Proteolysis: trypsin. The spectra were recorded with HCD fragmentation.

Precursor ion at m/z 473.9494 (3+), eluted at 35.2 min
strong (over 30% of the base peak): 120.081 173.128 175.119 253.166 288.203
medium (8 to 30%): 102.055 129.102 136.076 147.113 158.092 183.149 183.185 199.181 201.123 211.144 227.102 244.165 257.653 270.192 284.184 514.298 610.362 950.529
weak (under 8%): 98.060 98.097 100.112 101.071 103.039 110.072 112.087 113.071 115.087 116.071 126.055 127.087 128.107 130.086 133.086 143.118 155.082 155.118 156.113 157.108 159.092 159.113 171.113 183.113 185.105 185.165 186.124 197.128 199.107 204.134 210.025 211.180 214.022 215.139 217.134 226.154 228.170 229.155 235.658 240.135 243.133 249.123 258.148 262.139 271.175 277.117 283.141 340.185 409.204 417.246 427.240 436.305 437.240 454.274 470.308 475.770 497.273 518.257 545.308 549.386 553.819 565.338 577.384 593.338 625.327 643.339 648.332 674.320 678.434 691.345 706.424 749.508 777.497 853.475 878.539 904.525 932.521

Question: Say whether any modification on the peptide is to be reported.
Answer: No, nothing to report.

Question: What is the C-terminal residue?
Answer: That is arginine (R).

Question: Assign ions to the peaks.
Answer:
175.119 y1 +R
288.203 y2 +I
417.246 y3 +E
514.298 y4 +P
257.653 y4 2+
643.339 y5 +E
853.475 y7 +PL
427.240 y7 2+
950.529 y8 +P
475.770 y8 2+
553.819 y9 2+ +R
610.362 y10 2+ +I
201.123 b2 +SL
470.308 b4 +IR
235.658 b4 2+
284.184 b5 2+ +P
777.497 b7 +PL
157.108 y1-H2O
158.092 y1-NH3
270.192 y2-H2O
271.175 y2-NH3
497.273 y4-NH3
625.327 y5-H2O
932.521 y8-H2O
545.308 y9-NH3 2+
183.113 b2-H2O
173.128 a2
749.508 a7
183.149 int. PL-CO
199.107 int. EP-CO
211.144 int. PL
215.139 int. LE-CO
227.102 int. EP
243.133 int. LE
340.185 int. PLE
437.240 int. PPLE
102.055 immonium E
112.087 immonium R-NH3

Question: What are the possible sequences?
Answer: {"SLIRPPLEPEIR": "99%"}

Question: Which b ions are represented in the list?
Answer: b2, b4, b5 and b7.

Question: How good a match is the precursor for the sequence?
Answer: Computed m/z 473.9488, giving +1.3 ppm error.

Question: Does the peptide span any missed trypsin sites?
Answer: No missed sites.